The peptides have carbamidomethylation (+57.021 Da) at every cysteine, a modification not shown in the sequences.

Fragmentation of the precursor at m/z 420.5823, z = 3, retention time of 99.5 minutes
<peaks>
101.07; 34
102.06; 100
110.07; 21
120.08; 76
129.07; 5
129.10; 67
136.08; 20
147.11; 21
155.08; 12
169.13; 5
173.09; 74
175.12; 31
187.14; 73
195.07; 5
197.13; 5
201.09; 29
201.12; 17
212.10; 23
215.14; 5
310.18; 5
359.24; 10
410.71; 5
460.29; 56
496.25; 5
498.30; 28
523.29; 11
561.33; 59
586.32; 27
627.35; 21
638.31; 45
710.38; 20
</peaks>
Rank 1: TLKDQITTIAR, secure
Modifications: none
Molecular formula: C54H98N16O18
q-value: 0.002
Protein: Cell division protein FtsQ (ftsQ, Q88N73)
Residues: 250-260
Order not fixed by the main ion series: T1-L2, K3-Q5, I9-A10
Matched peaks:
immonium Q: 101.07
y1: 175.12
a2: 187.14
b2-H2O: 197.13
b2: 215.14
y3: 359.24
y4: 460.29
y5: 561.33
b5: 586.32

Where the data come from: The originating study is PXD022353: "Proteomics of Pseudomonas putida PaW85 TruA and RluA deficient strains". Derived from Pseudomonas putida KT2440. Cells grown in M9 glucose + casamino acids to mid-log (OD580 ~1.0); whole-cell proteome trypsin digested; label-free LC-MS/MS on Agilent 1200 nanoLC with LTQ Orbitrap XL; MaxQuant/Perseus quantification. Sample conditions: strain: PaW85 (KT2440 isogenic); material: whole cells; genotype: wild type; medium: M9 glucose + casamino acids; time: mid-log phase. For digestion, trypsin was used. MS used: LTQ Orbitrap XL.